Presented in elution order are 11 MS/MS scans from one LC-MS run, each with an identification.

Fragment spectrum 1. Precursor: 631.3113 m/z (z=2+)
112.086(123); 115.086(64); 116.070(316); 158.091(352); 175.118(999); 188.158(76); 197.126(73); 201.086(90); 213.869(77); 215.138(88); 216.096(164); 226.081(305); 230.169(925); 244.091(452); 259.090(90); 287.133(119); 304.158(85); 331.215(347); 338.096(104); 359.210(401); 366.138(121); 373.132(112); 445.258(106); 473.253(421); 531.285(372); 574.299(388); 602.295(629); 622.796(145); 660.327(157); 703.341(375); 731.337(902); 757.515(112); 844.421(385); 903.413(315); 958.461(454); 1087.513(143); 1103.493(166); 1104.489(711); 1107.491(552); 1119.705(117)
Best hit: [+229.1629]-ENEELNER 99%
PTMs: a TMT 6/10/11-plex tag on the N-terminus
Peak labels: 112.086 -> imm R-NH3; 158.091 -> y1-NH3; 175.118 -> y1; 216.096 -> int(NE-CO); 226.081 -> int(NE-H2O); 230.169 -> intact tag; 244.091 -> int(NE); 259.090 -> int(EE); 287.133 -> y2-NH3; 304.158 -> y2; 331.215 -> a1; 359.210 -> b1; 373.132 -> int(NEE); 445.258 -> a2; 473.253 -> b2; 531.285 -> y4; 574.299 -> a3; 602.295 -> b3; 622.796 -> p-NH3^2; 660.327 -> y5; 703.341 -> a4; 731.337 -> b4; 844.421 -> b5; 903.413 -> y7; 958.461 -> b6; 1087.513 -> b7

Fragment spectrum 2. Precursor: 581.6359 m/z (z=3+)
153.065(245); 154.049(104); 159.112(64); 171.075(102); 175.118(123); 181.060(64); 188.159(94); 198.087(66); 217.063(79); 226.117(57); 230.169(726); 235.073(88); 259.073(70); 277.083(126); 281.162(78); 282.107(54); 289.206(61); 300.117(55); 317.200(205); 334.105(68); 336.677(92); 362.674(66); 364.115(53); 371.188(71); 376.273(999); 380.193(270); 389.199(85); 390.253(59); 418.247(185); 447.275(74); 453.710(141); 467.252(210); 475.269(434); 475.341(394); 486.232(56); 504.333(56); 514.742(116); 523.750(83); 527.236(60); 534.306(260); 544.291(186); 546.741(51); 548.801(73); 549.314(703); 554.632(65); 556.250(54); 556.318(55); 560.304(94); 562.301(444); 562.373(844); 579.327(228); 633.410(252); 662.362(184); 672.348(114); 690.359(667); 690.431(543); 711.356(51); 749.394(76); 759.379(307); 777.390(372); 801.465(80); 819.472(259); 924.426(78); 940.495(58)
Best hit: [+229.1629]-STGSQSM[+15.9949]EGASVK[+229.1629] 99%
PTMs: a TMT 6/10/11-plex tag on the N-terminus, oxidation on M7 and a TMT 6/10/11-plex tag on K13
Peak labels: 217.063 -> int(SM[+15.9949]-H2O); 230.169 -> intact tag; 235.073 -> int(SM[+15.9949]); 259.073 -> int(M[+15.9949]E-H2O); 277.083 -> int(M[+15.9949]E); 289.206 -> a1; 317.200 -> b1; 334.105 -> int(M[+15.9949]EG); 364.115 -> int(SM[+15.9949]E); 376.273 -> y1; 390.253 -> a2; 418.247 -> b2; 447.275 -> a3; 475.269 -> b3; 475.341 -> y2; 534.306 -> a4; 544.291 -> b4-H2O; 560.304 -> p-CH4SO^3; 562.301 -> b4; 562.373 -> y3; 633.410 -> y4; 662.362 -> a5; 672.348 -> b5-H2O; 690.359 -> b5; 690.431 -> y5; 749.394 -> a6; 759.379 -> b6-H2O; 777.390 -> b6; 801.465 -> y6-H2O; 819.472 -> y6; 924.426 -> b7

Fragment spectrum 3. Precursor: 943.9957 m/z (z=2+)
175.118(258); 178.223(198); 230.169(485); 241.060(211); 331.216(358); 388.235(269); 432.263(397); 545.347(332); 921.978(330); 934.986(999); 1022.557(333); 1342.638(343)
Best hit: [+229.1629]-TTITTTSSSSTTVGSAR 90%
PTMs: a TMT 6/10/11-plex tag on the N-terminus
Peak labels: 175.118 -> y1; 230.169 -> intact tag; 331.216 -> b1; 432.263 -> b2; 545.347 -> b3; 934.986 -> p-H2O^2; 1022.557 -> b8; 1342.638 -> y14

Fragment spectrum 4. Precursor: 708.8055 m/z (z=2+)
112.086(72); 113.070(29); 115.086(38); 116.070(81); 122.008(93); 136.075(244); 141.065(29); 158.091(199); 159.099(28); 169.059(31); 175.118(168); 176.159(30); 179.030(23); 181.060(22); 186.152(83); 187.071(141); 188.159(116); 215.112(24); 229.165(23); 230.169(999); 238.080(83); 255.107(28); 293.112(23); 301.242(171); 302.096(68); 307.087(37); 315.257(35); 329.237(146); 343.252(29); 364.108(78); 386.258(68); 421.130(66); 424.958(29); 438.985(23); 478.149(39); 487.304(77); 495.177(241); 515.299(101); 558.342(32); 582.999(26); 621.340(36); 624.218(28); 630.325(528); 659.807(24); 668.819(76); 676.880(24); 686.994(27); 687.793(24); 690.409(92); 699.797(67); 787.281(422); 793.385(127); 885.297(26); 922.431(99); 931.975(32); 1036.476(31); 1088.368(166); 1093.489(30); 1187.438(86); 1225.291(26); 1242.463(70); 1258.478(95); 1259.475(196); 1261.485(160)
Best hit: [+229.1629]-VGEDYEGGGC[+45.9877]R 99%
PTMs: a TMT 6/10/11-plex tag on the N-terminus and methylthio (MMTS) blocking on C10
Peak labels: 112.086 -> imm R-NH3; 136.075 -> imm Y; 158.091 -> y1-NH3; 169.059 -> int(GE-H2O); 175.118 -> y1; 187.071 -> int(GE); 230.169 -> intact tag; 293.112 -> int(YE); 301.242 -> a1; 302.096 -> int(GED); 307.087 -> y2-NH3; 329.237 -> b1; 364.108 -> y3-NH3; 386.258 -> b2; 421.130 -> y4-NH3; 478.149 -> y5-NH3; 487.304 -> a3; 495.177 -> y5; 515.299 -> b3; 624.218 -> y6; 630.325 -> b4; 699.797 -> p-H2O^2; 787.281 -> y7; 793.385 -> b5; 922.431 -> b6; 1036.476 -> b8; 1088.368 -> y10; 1093.489 -> b9

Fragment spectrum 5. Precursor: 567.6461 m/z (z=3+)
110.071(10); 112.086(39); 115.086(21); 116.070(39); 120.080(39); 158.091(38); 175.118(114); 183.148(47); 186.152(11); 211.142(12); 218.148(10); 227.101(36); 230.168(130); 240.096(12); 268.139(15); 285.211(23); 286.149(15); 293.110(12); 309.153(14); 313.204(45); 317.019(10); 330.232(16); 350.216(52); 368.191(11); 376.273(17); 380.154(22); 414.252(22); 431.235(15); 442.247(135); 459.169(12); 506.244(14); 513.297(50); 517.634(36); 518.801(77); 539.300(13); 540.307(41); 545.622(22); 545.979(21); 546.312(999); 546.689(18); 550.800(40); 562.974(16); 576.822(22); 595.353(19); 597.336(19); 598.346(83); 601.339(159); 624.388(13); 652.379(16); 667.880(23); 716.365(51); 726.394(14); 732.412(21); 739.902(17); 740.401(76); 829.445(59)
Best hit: [+229.1629]-M[+15.9949]EPLRLDGLQQR 99%
PTMs: a TMT 6/10/11-plex tag on the N-terminus and oxidation on M1
Peak labels: 112.086 -> imm R-NH3; 158.091 -> y1-NH3; 175.118 -> y1; 230.168 -> intact tag; 286.149 -> y2-NH3; 431.235 -> y3; 442.247 -> y11^3; 506.244 -> b2; 539.300 -> b3-CH4SO; 546.312 -> p-CH4SO^3; 550.800 -> b7^2; 595.353 -> int(PLRLD); 598.346 -> y10^2; 601.339 -> y5; 652.379 -> b4-CH4SO; 716.365 -> y6; 829.445 -> y7

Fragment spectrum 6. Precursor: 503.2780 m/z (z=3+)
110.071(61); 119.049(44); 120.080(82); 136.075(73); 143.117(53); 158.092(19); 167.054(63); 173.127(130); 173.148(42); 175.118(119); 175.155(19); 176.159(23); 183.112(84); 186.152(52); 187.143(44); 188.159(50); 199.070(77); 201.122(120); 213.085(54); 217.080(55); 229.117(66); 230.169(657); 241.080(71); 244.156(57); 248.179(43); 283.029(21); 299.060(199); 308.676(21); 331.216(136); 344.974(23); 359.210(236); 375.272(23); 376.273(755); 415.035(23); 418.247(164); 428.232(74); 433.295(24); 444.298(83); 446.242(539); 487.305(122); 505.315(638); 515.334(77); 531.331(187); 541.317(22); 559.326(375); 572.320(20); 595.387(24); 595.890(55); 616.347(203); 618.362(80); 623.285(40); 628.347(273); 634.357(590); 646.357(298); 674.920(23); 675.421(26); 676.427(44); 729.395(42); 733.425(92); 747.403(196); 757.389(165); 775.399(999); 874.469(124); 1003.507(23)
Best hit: [+229.1629]-ESLSEVEEK[+229.1629] 99%
PTMs: a TMT 6/10/11-plex tag on the N-terminus and a TMT 6/10/11-plex tag on K9
Peak labels: 173.127 -> int(SL-CO); 183.112 -> int(SL-H2O); 199.070 -> int(SE-H2O); 201.122 -> int(SL); 217.080 -> int(SE); 229.117 -> int(EV); 230.169 -> intact tag; 244.156 -> y2-H2O^2; 308.676 -> y3-H2O^2; 331.216 -> a1; 359.210 -> b1; 376.273 -> y1; 418.247 -> a2; 428.232 -> b2-H2O; 446.242 -> b2; 487.305 -> y2-H2O; 505.315 -> y2; 531.331 -> a3; 541.317 -> b3-H2O; 559.326 -> b3; 616.347 -> y3-H2O; 618.362 -> a4; 628.347 -> b4-H2O; 634.357 -> y3; 646.357 -> b4; 733.425 -> y4; 747.403 -> a5; 757.389 -> b5-H2O; 775.399 -> b5; 874.469 -> b6; 1003.507 -> b7

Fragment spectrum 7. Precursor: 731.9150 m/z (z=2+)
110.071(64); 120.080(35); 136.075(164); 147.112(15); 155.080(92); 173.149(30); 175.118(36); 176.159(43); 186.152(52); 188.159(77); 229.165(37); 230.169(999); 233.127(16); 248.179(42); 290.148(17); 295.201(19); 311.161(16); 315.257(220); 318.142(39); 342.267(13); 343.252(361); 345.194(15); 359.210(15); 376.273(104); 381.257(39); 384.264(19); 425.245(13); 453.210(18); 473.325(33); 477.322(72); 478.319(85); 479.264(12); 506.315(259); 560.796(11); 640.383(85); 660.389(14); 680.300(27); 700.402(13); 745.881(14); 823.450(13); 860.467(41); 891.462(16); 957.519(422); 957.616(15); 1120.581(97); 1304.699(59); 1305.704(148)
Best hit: [+229.1629]-LYPGYYTK[+229.1629] 99%
PTMs: a TMT 6/10/11-plex tag on the N-terminus and a TMT 6/10/11-plex tag on K8
Peak labels: 136.075 -> imm Y; 155.080 -> int(PG); 230.169 -> intact tag; 315.257 -> a1; 318.142 -> int(YPG); 343.252 -> b1; 376.273 -> y1; 477.322 -> y2; 478.319 -> a2; 479.264 -> y6^2; 506.315 -> b2; 560.796 -> y7^2; 640.383 -> y3; 660.389 -> b4; 823.450 -> b5; 860.467 -> y5; 957.519 -> y6; 1120.581 -> y7

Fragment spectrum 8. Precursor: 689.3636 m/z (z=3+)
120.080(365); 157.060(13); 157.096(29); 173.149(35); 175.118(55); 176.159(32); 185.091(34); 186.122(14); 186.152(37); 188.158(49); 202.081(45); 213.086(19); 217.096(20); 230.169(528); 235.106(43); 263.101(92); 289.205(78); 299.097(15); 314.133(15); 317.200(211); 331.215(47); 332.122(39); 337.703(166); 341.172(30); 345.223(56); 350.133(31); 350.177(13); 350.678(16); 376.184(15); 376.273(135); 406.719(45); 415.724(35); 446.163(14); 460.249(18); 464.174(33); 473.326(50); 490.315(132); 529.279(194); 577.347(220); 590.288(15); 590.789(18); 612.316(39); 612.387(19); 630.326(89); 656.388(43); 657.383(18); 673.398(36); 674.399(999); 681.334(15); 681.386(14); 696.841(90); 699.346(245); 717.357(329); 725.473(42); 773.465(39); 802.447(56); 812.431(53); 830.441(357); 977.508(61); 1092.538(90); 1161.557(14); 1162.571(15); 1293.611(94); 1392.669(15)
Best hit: [+229.1629]-SPDTSIFDSNVPSNK[+229.1629] 99%
PTMs: a TMT 6/10/11-plex tag on the N-terminus and a TMT 6/10/11-plex tag on K15
Peak labels: 120.080 -> imm F; 157.096 -> int(PS-CO); 185.091 -> int(PS); 202.081 -> int(SN); 213.086 -> int(PD); 230.169 -> intact tag; 235.106 -> int(FD-CO); 263.101 -> int(FD); 289.205 -> a1; 314.133 -> int(PDT); 317.200 -> b1; 332.122 -> int(FDS-H2O); 337.703 -> y4^2; 350.133 -> int(FDS); 376.184 -> int(IFD); 376.273 -> y1; 464.174 -> int(FDSN); 490.315 -> y2; 529.279 -> b3; 577.347 -> y3; 612.316 -> b4-H2O; 630.326 -> b4; 656.388 -> y4-H2O; 674.399 -> y4; 699.346 -> b5-H2O; 717.357 -> b5; 773.465 -> y5; 802.447 -> a6; 812.431 -> b6-H2O; 830.441 -> b6; 977.508 -> b7; 1092.538 -> b8; 1161.557 -> b9-H2O; 1293.611 -> b10; 1392.669 -> b11

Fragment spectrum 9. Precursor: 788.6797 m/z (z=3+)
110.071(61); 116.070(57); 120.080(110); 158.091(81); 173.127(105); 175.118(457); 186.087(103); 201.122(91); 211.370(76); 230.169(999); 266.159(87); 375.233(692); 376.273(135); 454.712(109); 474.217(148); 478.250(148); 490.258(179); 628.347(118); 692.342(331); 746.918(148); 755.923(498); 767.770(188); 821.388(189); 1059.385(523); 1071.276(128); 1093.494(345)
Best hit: [+229.1629]-M[+15.9949]TVDESGQLVSC[+45.9877]SMDDTVR 90%
PTMs: a TMT 6/10/11-plex tag on the N-terminus, oxidation on M1 and methylthio (MMTS) blocking on C12
Peak labels: 158.091 -> y1-NH3; 173.127 -> int(TV-CO); 175.118 -> y1; 186.087 -> int(GQ); 201.122 -> int(TV); 230.169 -> intact tag; 375.233 -> y3; 478.250 -> b2; 490.258 -> y4; 628.347 -> b4-CH4SO; 692.342 -> b4; 821.388 -> b5; 1059.385 -> y9; 1093.494 -> b8

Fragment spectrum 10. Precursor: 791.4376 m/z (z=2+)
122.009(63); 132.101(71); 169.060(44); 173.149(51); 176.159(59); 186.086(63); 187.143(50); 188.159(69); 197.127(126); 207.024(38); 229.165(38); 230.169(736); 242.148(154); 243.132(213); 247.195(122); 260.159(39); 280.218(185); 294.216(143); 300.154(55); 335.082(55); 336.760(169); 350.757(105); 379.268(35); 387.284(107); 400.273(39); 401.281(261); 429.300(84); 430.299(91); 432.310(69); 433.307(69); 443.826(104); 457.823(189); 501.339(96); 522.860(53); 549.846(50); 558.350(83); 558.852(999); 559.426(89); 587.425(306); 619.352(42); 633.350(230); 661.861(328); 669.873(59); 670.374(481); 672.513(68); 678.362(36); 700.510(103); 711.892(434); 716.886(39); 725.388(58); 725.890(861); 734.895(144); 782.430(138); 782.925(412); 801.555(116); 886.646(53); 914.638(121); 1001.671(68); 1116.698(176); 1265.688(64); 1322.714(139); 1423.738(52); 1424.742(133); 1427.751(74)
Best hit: [+229.1629]-K[+229.1629]ITISDC[+45.9877]GQL 99%
PTMs: a TMT 6/10/11-plex tag on the N-terminus, a TMT 6/10/11-plex tag on K1 and methylthio (MMTS) blocking on C7
Peak labels: 132.101 -> y1; 186.086 -> int(GQ); 207.024 -> int(C[+45.9877]G); 230.169 -> intact tag; 242.148 -> y2-H2O; 243.132 -> y2-NH3; 260.159 -> y2; 300.154 -> y3-NH3; 335.082 -> int(C[+45.9877]GQ); 501.339 -> b5^2; 549.846 -> b6-H2O^2; 558.852 -> b6^2; 559.426 -> a1; 587.425 -> b1; 633.350 -> b7^2; 661.861 -> b8^2; 672.513 -> a2; 700.510 -> b2; 716.886 -> b9-H2O^2; 725.890 -> b9^2; 782.430 -> p-H2O^2; 782.925 -> p-NH3^2; 801.555 -> b3; 886.646 -> a4; 914.638 -> b4; 1001.671 -> b5; 1116.698 -> b6; 1265.688 -> b7; 1322.714 -> b8

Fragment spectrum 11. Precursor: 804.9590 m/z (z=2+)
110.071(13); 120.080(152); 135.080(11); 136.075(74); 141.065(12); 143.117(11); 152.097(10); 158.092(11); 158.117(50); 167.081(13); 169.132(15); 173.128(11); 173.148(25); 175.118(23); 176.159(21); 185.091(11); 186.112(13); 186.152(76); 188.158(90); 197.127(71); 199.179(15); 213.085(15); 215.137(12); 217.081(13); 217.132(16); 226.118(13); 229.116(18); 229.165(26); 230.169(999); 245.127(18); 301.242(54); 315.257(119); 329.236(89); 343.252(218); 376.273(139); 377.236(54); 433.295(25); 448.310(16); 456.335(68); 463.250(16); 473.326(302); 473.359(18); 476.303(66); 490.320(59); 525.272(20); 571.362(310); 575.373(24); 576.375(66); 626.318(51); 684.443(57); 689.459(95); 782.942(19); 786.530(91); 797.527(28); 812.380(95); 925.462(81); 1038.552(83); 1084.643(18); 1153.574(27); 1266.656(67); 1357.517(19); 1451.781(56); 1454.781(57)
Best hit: [+229.1629]-ILDILGETC[+45.9877]K[+229.1629] 99%
PTMs: a TMT 6/10/11-plex tag on the N-terminus, methylthio (MMTS) blocking on C9 and a TMT 6/10/11-plex tag on K10
Peak labels: 230.169 -> intact tag; 315.257 -> a1; 343.252 -> b1; 376.273 -> y1; 456.335 -> b2; 525.272 -> y2; 571.362 -> b3; 626.318 -> y3; 684.443 -> b4; 797.527 -> b5; 812.380 -> y5; 925.462 -> y6; 1038.552 -> y7; 1084.643 -> b8; 1153.574 -> y8; 1266.656 -> y9

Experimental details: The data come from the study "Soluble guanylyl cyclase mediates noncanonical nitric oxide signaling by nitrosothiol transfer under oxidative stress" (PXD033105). The study's record names Mus musculus and Rattus norvegicus. Proteolytic enzyme: trypsin. Instrument for these spectra: Q Exactive HF.